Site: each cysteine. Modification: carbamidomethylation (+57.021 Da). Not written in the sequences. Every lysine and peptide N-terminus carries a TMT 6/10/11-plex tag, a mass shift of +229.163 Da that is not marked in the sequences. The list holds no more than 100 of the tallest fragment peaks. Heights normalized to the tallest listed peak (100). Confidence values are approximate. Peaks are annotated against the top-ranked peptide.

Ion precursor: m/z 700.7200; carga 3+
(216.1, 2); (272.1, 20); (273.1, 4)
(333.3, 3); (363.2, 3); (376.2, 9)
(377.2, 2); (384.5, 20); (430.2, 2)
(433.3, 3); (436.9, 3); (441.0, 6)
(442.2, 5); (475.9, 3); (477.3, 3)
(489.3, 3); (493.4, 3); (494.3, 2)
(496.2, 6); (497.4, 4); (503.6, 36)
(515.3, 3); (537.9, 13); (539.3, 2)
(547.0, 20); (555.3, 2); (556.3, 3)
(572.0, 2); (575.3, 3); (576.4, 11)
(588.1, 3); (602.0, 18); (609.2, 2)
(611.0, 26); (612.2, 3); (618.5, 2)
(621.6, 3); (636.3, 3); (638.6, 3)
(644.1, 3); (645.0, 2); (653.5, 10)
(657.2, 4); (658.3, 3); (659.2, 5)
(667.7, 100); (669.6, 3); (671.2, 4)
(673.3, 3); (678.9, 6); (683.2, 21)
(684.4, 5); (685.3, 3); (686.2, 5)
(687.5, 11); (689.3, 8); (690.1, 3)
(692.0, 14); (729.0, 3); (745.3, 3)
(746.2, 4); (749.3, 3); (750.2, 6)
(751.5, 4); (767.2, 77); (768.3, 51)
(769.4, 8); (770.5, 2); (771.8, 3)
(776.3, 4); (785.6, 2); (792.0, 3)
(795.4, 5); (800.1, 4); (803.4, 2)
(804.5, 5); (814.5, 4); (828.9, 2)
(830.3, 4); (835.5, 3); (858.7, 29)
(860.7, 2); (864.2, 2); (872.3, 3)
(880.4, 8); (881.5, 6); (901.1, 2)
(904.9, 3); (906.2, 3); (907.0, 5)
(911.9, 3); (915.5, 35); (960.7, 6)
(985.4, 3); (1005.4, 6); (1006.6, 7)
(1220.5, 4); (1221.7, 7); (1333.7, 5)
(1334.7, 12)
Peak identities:
ion	m/z
y2	272.1
y5	556.3
y7	767.2
y7(2+)	384.5
y8	880.4
b2	515.3
b4	745.3
b6	1005.4
b6(2+)	503.6
b7(2+)	547.0
b8	1220.5
b8(2+)	611.0
b9	1333.7
b9(2+)	667.7
b13(2+)	858.7
b8-18(2+)	602.0
Proposed peptide: WVTEIFSQIPNNGLPR
Match confidence: secure
Modifications: only the fixed ones
Mass error: +0.7 ppm
Bonds covered: 9 of 15
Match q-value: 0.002
Neutral mass: 2099.138 Da

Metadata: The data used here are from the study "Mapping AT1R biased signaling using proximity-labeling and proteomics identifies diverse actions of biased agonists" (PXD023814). The biological source of the sample is Homo sapiens. Experimental condition: material: cells (streptavidin-enriched proximity-labeled proteins); genotype: doxycycline-inducible AT1R-APEX overexpression; extract: biotin-streptavidin enrichment; method: TMT multiplexed labeling, Orbitrap. Enzyme: trypsin. The experiment used CID for fragmentation. MS2 resolution: low (0.5 m/z tolerance).